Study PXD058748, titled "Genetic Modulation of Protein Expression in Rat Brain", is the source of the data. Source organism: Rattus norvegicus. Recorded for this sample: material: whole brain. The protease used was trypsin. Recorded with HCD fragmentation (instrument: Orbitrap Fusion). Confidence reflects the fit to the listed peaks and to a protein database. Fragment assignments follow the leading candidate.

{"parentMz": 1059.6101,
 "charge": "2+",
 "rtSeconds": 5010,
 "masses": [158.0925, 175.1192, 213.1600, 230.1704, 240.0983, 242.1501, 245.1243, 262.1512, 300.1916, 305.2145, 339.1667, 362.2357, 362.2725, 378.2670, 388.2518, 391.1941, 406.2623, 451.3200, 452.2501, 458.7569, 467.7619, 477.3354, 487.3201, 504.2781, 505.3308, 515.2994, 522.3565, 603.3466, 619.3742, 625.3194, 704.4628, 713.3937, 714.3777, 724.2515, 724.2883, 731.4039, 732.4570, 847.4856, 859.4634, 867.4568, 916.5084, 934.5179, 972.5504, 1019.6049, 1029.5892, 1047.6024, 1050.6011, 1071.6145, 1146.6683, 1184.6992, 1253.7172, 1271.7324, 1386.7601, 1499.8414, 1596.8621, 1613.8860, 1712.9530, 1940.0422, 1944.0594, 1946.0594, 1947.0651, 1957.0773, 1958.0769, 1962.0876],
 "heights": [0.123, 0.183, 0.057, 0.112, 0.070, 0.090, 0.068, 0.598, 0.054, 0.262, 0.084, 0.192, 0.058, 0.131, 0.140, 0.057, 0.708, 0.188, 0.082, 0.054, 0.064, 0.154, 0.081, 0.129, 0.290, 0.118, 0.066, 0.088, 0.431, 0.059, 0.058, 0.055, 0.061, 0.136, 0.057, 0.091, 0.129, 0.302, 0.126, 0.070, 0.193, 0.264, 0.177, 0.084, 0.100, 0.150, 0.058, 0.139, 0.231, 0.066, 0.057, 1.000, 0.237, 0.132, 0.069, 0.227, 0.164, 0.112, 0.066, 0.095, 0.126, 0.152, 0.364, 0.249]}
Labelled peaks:
ion	m/z
y1-NH3	158.0925
y1	175.1192
internal-LV	213.1600
internal-LQ	242.1501
y2-NH3	245.1243
y2	262.1512
internal-SLV	300.1916
cleaved tag	305.2145
a1	378.2670
y3	391.1941
b1	406.2623
a2	477.3354
b2-H2O	487.3201
y4	504.2781
b2	505.3308
y5	603.3466
b3	619.3742
a4	704.4628
y6-H2O	713.3937
y6-NH3	714.3777
y6	731.4039
b4	732.4570
b5	847.4856
y7	859.4634
b6-H2O	916.5084
b6	934.5179
y8	972.5504
a7	1019.6049
b7-H2O	1029.5892
b7	1047.6024
p-H2O(2+)	1050.6011
y9	1071.6145
b8	1146.6683
y10	1184.6992
y11-H2O	1253.7172
y11	1271.7324
y12	1386.7601
y13	1499.8414
y14-NH3	1596.8621
y14	1613.8860
y15	1712.9530
Assignment: (tmtpro)-TVNLDSLVLQQVLESR (confidence 99%)
Mods: a TMTpro tag on the N-terminus; Formula: C86[13C]7H161N23[15N]2O30; Monoisotopic mass: 2117.2017 Da; Matched intensity: 74%; Bond coverage: 15 of 15; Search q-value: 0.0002; From protein: Gasdermin E (Gsdme, F1MAG0); Taxon: Rattus norvegicus; Neutral mass: 2117.206 Da